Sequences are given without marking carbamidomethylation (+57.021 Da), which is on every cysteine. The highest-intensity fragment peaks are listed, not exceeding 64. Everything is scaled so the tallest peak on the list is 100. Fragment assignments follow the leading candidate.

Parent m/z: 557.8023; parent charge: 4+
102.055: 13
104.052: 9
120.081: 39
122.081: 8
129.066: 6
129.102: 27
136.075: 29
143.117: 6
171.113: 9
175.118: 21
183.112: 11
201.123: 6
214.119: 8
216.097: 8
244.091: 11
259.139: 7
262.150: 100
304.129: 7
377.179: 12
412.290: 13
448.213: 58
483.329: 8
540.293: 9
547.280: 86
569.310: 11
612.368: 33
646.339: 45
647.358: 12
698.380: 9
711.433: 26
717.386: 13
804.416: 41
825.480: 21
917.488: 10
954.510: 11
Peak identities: y1+ +R = 175.118; y2+ +S = 262.150; y3+ +D = 377.179; y4+ +A = 448.213; y5+ +V = 547.280; y7+ +AV = 717.386; y8+ +S = 804.416; y9+ +L = 917.488; b4+ = 412.290; b5+ +A = 483.329; b6+ +E = 612.368; b7+ +V = 711.433; b8+ +N = 825.480; b9+ +E = 954.510; y4-NH3++ = 216.097; b2-NH3+ = 183.112; b11-NH3++ = 540.293; int GA = 129.066; int VA-CO = 143.117; int VA = 171.113; int LS = 201.123; int VN = 214.119; int NE = 244.091; immonium E = 102.055
Call: KAIVAEVNEAASGALSAVVADSR - 99%
Modifications: none
Precursor mass error: -0.3 ppm
Intensity explained: 73%
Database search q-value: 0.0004
Source protein: Large ribosomal subunit protein uL10 (rplJ, Q9KV32)
Protein positions: 9-31
Organism: Vibrio cholerae

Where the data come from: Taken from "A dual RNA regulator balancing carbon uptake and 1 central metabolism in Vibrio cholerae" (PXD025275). Species: Vibrio cholerae O1 biovar El Tor str. N16961. Experimental condition: material: cell lysate immunoprecipitate; genotype: wild type with empty vector control; treatment: anti-FLAG pull-down; medium: LB; time: mid-log phase. The digestion used trypsin. Precursors were fragmented using HCD; instrument: Q Exactive Plus.